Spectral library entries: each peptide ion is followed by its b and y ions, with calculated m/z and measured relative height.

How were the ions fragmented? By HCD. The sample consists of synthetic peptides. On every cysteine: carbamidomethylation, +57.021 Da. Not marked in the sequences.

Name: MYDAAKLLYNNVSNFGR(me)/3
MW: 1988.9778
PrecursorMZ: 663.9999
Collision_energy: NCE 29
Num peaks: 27
189.135 20 y1+
246.156 40 y2+
295.111 150 b2+
393.224 60 y3+
410.138 120 b3+
481.175 30 b4+
507.267 120 y4+
552.212 60 b5+
592.294 40 b10++
594.299 999 y5+
649.316 90 b11++
693.368 230 y6+
719.894 90 y12++
755.412 100 y13++
790.931 120 y14++
793.391 80 b7+
807.411 150 y7+
848.444 450 y15++
906.475 150 b8+
921.454 220 y8+
929.976 240 y16++
1069.539 70 b9+
1084.517 160 y9+
1183.582 50 b10+
1197.601 120 y10+
1297.625 80 b11+
1310.685 100 y11+

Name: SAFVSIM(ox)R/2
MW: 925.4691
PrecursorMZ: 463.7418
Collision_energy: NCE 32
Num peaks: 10
159.076 280 b2+
175.119 110 y1+
306.145 270 b3+
322.154 40 y2+
384.707 10 y6++
405.213 20 b4+
435.238 90 y3+
522.270 999 y4+
621.339 490 y5+
768.407 210 y6+

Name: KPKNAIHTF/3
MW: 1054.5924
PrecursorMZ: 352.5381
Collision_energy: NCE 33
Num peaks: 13
166.086 999 y1+
226.155 805 b2+
267.134 610 y2+
354.250 55 b3+
395.240 55 b7++
404.193 805 y3+
415.730 55 y7++
464.256 250 y8++
517.277 139 y4+
588.314 166 y5+
652.414 28 b6+
702.357 277 y6+
830.452 166 y7+

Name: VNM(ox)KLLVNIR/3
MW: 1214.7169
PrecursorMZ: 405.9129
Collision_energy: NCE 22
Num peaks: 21
175.119 30 y1+
201.627 10 y3++
214.119 60 b2+
251.161 50 y4++
288.203 40 y2+
301.670 30 b5++
307.703 20 y5++
358.212 40 b6++
361.154 20 b3+
402.246 380 y3+
407.746 20 b7++
428.292 50 y7++
489.249 40 b4+
501.314 400 y4+
501.810 320 y8++
558.832 999 y9++
602.333 90 b5+
614.398 170 y5+
715.417 90 b6+
727.482 90 y6+
855.577 40 y7+

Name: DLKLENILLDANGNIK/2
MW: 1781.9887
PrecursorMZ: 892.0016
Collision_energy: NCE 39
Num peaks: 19
147.113 807 y1+
229.118 424 b2+
260.197 465 y2+
357.213 315 b3+
374.240 397 y3+
431.261 999 y4+
545.304 657 y5+
599.340 671 b5+
616.341 862 y6+
713.383 260 b6+
731.368 630 y7+
826.467 287 b7+
844.452 452 y8+
939.551 233 b8+
957.536 520 y9+
1070.620 219 y10+
1167.662 55 b10+
1184.663 82 y11+
1313.706 192 y12+

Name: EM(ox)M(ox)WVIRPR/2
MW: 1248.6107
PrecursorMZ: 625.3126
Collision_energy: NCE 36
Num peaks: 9
175.119 696 y1+
272.172 999 y2+
277.085 101 b2+
413.756 670 y6++
428.273 101 y3+
487.274 190 y7++
541.357 443 y4+
640.425 746 y5+
826.505 417 y6+

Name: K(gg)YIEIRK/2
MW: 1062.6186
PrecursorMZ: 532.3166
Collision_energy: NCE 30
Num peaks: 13
147.113 50 y1+
303.214 150 y2+
406.208 180 b2+
411.248 40 y6++
416.298 290 y3+
459.264 70 b6++
519.293 210 b3+
545.341 460 y4+
648.335 80 b4+
658.425 999 y5+
761.419 50 b5+
821.488 460 y6+
917.520 60 b6+

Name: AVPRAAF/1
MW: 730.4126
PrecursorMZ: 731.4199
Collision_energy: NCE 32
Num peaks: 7
166.086 45 y1+
171.113 61 b2+
424.267 620 b4+
464.262 45 y4+
495.304 212 b5+
561.314 999 y5+
566.341 348 b6+